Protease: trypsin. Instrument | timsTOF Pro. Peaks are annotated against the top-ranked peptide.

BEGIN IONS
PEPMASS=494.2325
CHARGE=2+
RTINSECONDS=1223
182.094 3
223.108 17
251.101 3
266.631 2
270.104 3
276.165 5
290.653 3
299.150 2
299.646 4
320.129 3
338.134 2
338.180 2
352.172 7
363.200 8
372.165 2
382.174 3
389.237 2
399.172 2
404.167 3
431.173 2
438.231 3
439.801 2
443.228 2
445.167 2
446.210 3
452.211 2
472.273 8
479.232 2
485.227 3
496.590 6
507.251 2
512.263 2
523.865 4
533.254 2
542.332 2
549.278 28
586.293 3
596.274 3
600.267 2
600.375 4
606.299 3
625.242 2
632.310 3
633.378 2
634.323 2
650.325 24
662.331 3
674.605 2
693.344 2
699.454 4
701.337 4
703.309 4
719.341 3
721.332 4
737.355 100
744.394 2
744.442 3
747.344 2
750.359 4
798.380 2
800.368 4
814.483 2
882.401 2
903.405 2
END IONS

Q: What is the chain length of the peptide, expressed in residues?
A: 8 residues long.

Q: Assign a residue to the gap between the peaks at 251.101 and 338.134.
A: The two peaks differ by 87.033; this matches serine (S), residue mass 87.032.

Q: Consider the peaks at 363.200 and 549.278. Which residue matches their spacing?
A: Spacing 186.078 -> tryptophan (W), residue mass 186.079.

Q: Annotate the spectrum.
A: 276.165 y2 +TR; 363.200 y3 +S; 549.278 y4 +W; 650.325 y5 +T; 737.355 y6 +S; 251.101 b2 +SY; 338.134 b3 +S; 266.631 y4-NH3(2+); 632.310 y5-H2O; 719.341 y6-H2O; 882.401 y7-H2O; 223.108 a2; 485.227 p-H2O(2+)

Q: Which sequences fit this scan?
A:
1. SYSTWSTR (0.99)

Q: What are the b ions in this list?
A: b2 and b3.

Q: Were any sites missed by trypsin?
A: None were missed.

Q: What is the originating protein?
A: acyl-CoA oxidase (BKM63_15285, A0A1J7BR74), residues 506 to 513 (shared; other genes: 1).

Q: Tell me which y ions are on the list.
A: y2, y3, y4, y5 and y6.